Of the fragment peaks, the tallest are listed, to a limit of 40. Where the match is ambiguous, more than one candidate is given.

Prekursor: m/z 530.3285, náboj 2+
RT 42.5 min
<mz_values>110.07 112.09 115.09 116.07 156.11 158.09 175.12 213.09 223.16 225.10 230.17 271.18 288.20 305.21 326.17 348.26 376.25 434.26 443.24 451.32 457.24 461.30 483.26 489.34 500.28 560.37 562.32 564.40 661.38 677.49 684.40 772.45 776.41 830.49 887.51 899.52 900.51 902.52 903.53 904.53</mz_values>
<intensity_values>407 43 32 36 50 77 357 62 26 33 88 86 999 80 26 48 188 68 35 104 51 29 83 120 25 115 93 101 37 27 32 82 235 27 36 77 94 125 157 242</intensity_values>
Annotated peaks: y1 at 175.12 | y2 at 288.20 | y4 at 500.28 | y6 at 684.40 | b1 at 376.25 | b2 at 489.34 | b3 at 560.37 | b5 at 772.45 | y1-NH3 at 158.09 | y2-NH3 at 271.18 | y4-NH3 at 483.26 | a1 at 348.26 | internal-PD at 213.09 | internal-PDL at 326.17 | R-NH3 immonium at 112.09 | intact tag at 305.21
Possible peptides:
1) (tmtpro)-AIAPDLR | 0.95
Formula: C41[13C]7H83N11[15N]2O13; Theoretical neutral mass: 1058.6409 Da; Share of listed intensity explained: 52%; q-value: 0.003; Measured neutral mass: 1058.642 Da

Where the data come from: Species of origin: Arabidopsis thaliana. Recorded for this sample: material: seedlings; medium: MS solid medium. The enzyme used for digestion was trypsin. Spectra were recorded on Q Exactive HF using HCD fragmentation.